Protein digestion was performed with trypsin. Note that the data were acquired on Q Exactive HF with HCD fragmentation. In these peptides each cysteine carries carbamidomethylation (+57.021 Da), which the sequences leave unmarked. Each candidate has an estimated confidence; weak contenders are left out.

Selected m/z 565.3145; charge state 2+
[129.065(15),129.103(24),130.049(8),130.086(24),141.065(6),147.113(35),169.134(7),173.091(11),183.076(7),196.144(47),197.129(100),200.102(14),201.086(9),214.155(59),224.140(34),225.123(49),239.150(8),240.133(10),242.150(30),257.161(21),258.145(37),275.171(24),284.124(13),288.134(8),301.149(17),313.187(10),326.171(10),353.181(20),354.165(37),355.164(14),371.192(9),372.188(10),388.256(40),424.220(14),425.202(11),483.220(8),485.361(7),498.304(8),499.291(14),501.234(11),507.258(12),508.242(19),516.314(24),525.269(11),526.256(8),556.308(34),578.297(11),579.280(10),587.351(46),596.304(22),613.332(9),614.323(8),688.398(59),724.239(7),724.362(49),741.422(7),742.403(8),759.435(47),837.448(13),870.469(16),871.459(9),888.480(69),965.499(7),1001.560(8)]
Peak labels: 888.480 y8, 688.398 y6, 214.155 a2, 724.362 b7-H2O, 225.123 b2-NH3, 759.435 y7, 587.351 y5, 388.256 y3, 354.165 b3-NH3, 258.145 y2-NH3, 147.113 y1, 556.308 p-H2O^2+, 224.140 b2-H2O, 242.150 b2, 129.103 y1-H2O, 275.171 y2, 516.314 y4, 130.086 y1-NH3, 596.304 b6-H2O, 257.161 y2-H2O, 353.181 b3-H2O, 301.149 int TAQ, 870.469 y8-H2O, 499.291 y4-NH3, 200.102 int AQ, 424.220 b4-H2O, 837.448 b8-H2O, 425.202 b4-NH3, 173.091 int AT, 525.269 b5-H2O, 372.188 int ATAQ, 313.187 int AQL, 201.086 int EA, 871.459 y8-NH3, 371.192 b3, 1001.560 y9, 526.256 b5-NH3, 498.304 y4-H2O, 742.403 y7-NH3, 965.499 b9-H2O, 183.076 int EA-H2O, 741.422 y7-H2O
Ranking:
- QLEATAQLQK - 0.99
Modifications: none; Elemental formula: C48H84N14O17; Calculated mass: 1128.6139 Da; Precursor error: +0.5 ppm; Intensity explained: 74%; Bond coverage: 9 of 9; Order not shown by the fragments: none